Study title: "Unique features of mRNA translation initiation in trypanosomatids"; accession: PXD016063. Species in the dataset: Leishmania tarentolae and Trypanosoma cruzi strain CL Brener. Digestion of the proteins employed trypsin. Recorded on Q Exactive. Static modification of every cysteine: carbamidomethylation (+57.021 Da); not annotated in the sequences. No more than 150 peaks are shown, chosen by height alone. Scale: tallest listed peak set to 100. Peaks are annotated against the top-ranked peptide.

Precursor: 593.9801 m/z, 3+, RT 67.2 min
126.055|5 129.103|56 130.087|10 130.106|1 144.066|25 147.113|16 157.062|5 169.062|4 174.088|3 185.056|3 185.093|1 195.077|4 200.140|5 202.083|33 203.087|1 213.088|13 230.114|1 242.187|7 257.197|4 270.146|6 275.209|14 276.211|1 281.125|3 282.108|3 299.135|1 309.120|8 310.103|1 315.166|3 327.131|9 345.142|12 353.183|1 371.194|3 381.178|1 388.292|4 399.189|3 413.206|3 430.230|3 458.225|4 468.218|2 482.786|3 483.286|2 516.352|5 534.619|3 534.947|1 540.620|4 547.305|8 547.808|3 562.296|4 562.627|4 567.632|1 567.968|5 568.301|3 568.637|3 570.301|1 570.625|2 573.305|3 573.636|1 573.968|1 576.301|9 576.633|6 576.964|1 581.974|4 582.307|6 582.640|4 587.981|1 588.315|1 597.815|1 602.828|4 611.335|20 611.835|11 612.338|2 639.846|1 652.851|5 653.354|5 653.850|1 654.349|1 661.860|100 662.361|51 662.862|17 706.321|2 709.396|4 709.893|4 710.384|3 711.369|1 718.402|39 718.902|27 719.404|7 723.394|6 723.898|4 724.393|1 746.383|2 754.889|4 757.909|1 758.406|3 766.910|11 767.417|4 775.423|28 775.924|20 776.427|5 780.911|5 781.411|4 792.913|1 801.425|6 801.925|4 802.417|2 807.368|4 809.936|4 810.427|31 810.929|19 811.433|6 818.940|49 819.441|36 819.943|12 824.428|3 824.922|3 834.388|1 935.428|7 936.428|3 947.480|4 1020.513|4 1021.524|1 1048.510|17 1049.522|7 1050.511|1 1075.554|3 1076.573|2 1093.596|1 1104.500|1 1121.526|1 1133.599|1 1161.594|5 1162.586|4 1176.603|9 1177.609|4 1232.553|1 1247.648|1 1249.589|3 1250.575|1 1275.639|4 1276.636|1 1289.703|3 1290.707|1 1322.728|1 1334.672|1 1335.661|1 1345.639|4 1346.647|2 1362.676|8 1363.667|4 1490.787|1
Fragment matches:
| m/z | ion |
|---|---|
| 129.103 | y1-H2O+ |
| 130.087 | y1-NH3+ |
| 130.106 | y1-H2O+ M+1 |
| 144.066 | b1+ |
| 147.113 | y1+ |
| 174.088 | SN-CO internal |
| 202.083 | SN internal |
| 203.087 | SN internal M+1 |
| 213.088 | b2-H2O+ |
| 230.114 | TQ internal |
| 242.187 | LK internal |
| 257.197 | y2-H2O+ |
| 275.209 | y2+ |
| 276.211 | y2+ M+1 |
| 315.166 | SNI internal |
| 327.131 | b3-H2O+ |
| 345.142 | b3+ |
| 353.183 | EQL-H2O internal |
| 371.194 | EQL internal |
| 388.292 | y3+ |
| 430.230 | a4+ |
| 458.225 | b4+ |
| 482.786 | y7++ |
| 483.286 | y7++ M+1 |
| 516.352 | y4+ |
| 547.305 | y8++ |
| 547.808 | y8++ M+1 |
| 587.981 | parent-H2O+++ |
| 588.315 | parent-H2O+++ M+1 |
| 602.828 | y9-NH3++ |
| 611.335 | y9++ |
| 611.835 | y9++ M+1 |
| 612.338 | y9++ M+2 |
| 652.851 | y10-H2O++ |
| 653.354 | y10-H2O++ M+1 |
| 653.850 | y10-H2O++ M+2 |
| 654.349 | y10-H2O++ M+3 |
| 661.860 | y10++ |
| 662.361 | y10++ M+1 |
| 662.862 | y10++ M+2 |
| 709.396 | y11-H2O++ |
| 709.893 | y11-H2O++ M+1 |
| 718.402 | y11++ |
| 718.902 | y11++ M+1 |
| 719.404 | y11++ M+2 |
| 766.910 | y12-NH3++ |
| 767.417 | y12-NH3++ M+1 |
| 775.423 | y12++ |
| 775.924 | y12++ M+1 |
| 776.427 | y12++ M+2 |
| 809.936 | y13-H2O++ |
| 810.427 | y13-NH3++ |
| 810.929 | y13-NH3++ M+1 |
| 811.433 | y13-NH3++ M+2 |
| 818.940 | y13++ |
| 819.441 | y13++ M+1 |
| 819.943 | y13++ M+2 |
| 1076.573 | y8-NH3+ |
| 1093.596 | y8+ |
Peptide candidates:
* [Acetyl]-TSNITQERYEQLKK, 99%
Chemical formula: C76H126N22O27; Theoretical neutral mass: 1778.9163 Da; Intensity explained: 72%; Bond coverage: 11 of 13; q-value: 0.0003; Protein match: 40S ribosomal protein S15, putative (Tc00.1047053511809.130, Q4DGZ5); Measured neutral mass: 1778.918 Da